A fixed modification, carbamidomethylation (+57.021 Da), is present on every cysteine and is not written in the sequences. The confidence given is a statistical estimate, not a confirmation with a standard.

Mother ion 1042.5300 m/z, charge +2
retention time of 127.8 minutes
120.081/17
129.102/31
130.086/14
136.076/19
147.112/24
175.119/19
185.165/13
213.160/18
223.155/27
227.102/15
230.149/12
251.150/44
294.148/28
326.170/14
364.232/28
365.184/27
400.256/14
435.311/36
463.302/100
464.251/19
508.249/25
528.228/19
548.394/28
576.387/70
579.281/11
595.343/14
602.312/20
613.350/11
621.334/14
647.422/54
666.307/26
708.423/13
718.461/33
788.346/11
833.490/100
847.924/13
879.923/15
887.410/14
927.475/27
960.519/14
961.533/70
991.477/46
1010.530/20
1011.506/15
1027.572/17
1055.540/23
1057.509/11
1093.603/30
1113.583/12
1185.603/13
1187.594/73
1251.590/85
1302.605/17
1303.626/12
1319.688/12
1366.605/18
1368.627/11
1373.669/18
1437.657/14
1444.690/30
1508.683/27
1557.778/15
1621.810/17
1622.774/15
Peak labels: 147.112 [y(1)]; 294.148 [y(2)]; 365.184 [y(3)]; 464.251 [y(4)]; 579.281 [y(5)]; 666.307 [y(6)]; 991.477 [y(9)]; 1251.590 [y(11)]; 1366.605 [y(12)]; 1437.657 [y(13)]; 1508.683 [y(14)]; 879.923 [y(16)++]; 213.160 [b(2)]; 463.302 [b(4)]; 576.387 [b(5)]; 647.422 [b(6)]; 718.461 [b(7)]; 833.490 [b(8)]; 1093.603 [b(10)]; 1319.688 [b(12)]; 129.102 [y(1)-H2O]; 130.086 [y(1)-NH3]; 230.149 [y(2)-CH4SO]; 400.256 [y(4)-CH4SO]; 602.312 [y(6)-CH4SO]; 927.475 [y(9)-CH4SO]; 1187.594 [y(11)-CH4SO]; 1444.690 [y(14)-CH4SO]; 1557.778 [y(15)-CH4SO]; 847.924 [y(16)-CH4SO++]; 185.165 [a(2)]; 435.311 [a(4)]; 548.394 [a(5)]; 223.155 [internal LH-CO]; 227.102 [internal PE]; 251.150 [internal LH]; 326.170 [internal PEV]; 364.232 [internal LLH]; 528.228 [internal PEVSD]; 136.076 [imm Y]
Sequence: VLLHLAADPYPEVSDVAM[Oxidation]K
How sure: 0.90
PTMs: oxidation on M18
Monoisotopic mass: 2083.0660 Da
Error: -9.8 ppm
Share of listed intensity explained: 75%
Backbone bonds with an ion: 15 of 18
From protein: Regulatory-associated protein of mTOR (RPTOR, Q8N122)
Position in protein: 814-832
Protein's organism: Homo sapiens
Measured neutral mass: 2083.045 Da
Order not fixed by the main ion series: V1-L2, P9-Y10, P11-E12

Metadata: The specimen is from Homo sapiens. Recorded for this sample: run type: fraction series; strain: HEK293; material: cells; dose: 250 µg peptide; fraction: 03. Protease: trypsin. Which fragmentation method? HCD.